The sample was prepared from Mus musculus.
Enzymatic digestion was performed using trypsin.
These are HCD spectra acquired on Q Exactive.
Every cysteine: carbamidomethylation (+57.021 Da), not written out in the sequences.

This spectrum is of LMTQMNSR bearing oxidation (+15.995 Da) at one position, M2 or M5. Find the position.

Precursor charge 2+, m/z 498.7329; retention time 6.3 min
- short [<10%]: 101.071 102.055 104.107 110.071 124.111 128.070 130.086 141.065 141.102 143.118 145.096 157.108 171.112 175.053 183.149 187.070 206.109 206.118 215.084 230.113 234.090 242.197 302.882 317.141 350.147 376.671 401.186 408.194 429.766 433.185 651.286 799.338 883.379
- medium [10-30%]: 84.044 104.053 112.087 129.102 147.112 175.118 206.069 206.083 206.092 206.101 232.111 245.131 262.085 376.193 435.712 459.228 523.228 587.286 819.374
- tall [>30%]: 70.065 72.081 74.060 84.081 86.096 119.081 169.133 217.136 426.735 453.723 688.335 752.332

The modification is assigned to M5: LMTQM[Oxidation]NSR. b2 at 245.131, y4 at 523.228 and y6 at 752.332 will fit M5 but will not fit M2.

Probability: 99%
Fragment matches: 74.060 = T immonium, 84.044 = Q-NH3 immonium, 86.096 = L/I immonium, 101.071 = Q immonium, 104.053 = M immonium, 112.087 = R-NH3 immonium, 157.108 = y1-H2O, 175.118 = y1, 217.136 = a2, 245.131 = b2, 317.141 = y5-H2O++, 376.193 = y3, 376.671 = y6++, 433.185 = y7-H2O++, 459.228 = y4-CH4SO, 523.228 = y4, 587.286 = y5-CH4SO, 651.286 = y5, 688.335 = y6-CH4SO, 752.332 = y6, 819.374 = y7-CH4SO, 883.379 = y7